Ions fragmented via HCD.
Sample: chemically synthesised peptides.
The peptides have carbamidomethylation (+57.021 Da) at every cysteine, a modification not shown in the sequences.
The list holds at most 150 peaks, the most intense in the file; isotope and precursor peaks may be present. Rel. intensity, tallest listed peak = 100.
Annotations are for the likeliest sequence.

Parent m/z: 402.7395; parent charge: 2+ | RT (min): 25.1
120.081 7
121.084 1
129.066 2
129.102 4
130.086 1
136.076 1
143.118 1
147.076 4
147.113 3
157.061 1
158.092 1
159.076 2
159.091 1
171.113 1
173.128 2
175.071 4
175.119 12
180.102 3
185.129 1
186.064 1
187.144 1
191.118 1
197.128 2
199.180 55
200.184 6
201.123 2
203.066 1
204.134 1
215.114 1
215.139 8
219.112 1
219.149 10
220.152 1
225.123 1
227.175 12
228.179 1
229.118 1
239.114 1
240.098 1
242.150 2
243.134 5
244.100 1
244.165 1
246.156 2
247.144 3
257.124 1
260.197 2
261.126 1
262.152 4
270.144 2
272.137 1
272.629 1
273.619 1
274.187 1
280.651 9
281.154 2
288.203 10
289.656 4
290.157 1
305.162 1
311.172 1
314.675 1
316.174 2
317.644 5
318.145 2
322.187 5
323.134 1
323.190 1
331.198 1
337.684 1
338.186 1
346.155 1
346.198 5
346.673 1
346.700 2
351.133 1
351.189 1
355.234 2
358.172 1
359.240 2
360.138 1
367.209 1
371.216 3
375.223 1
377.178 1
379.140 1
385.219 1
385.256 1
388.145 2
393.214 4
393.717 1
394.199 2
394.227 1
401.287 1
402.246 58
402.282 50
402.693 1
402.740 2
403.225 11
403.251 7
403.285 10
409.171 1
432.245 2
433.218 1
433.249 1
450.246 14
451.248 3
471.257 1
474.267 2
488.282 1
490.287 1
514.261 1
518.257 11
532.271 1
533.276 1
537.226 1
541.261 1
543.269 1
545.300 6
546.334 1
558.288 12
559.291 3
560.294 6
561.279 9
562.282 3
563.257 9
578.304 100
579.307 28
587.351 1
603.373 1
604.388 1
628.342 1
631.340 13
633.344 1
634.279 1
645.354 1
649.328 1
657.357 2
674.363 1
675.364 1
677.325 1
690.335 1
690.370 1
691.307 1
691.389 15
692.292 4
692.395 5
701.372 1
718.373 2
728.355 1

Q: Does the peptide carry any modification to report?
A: Negative.

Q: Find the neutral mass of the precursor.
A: 803.464 Da. Working: subtract the proton mass 1.00728 from the m/z, then multiply by 2.

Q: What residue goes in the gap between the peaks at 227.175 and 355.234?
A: The spacing of 128.059 matches glutamine (Q), whose residue mass is 128.059.

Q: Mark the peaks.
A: y1 = 175.119 | y2 = 322.187 | y3 = 450.246 | y4 = 578.304 | y4 2+ = 289.656 | y5 = 691.389 | y5 2+ = 346.198 | b2 = 227.175 | b3 = 355.234 | y1-NH3 = 158.092 | y2-NH3 = 305.162 | y3-NH3 = 433.218 | y4-H2O = 560.294 | y4-NH3 = 561.279 | y5-NH3 = 674.363 | y5-NH3 2+ = 337.684 | a2 = 199.180 | precursor-NH3 2+ = 394.227 | precursor 2+ = 402.740 | internal IQ = 242.150 | internal QQ = 257.124 | imm. F = 120.081 | imm. F M+1 = 121.084 | a2 M+1 = 200.184 | b2 M+1 = 228.179 | y4 2+ M+1 = 290.157 | y2 M+1 = 323.190 | y5-NH3 2+ M+1 = 338.186 | y5 2+ M+1 = 346.700 | y3 M+1 = 451.248 | y4-NH3 M+1 = 562.282 | y4 M+1 = 579.307 | y5-NH3 M+1 = 675.364 | y5 M+1 = 692.395

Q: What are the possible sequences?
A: LIQQFR
Conf.: 0.98

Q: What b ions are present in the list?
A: b2 and b3.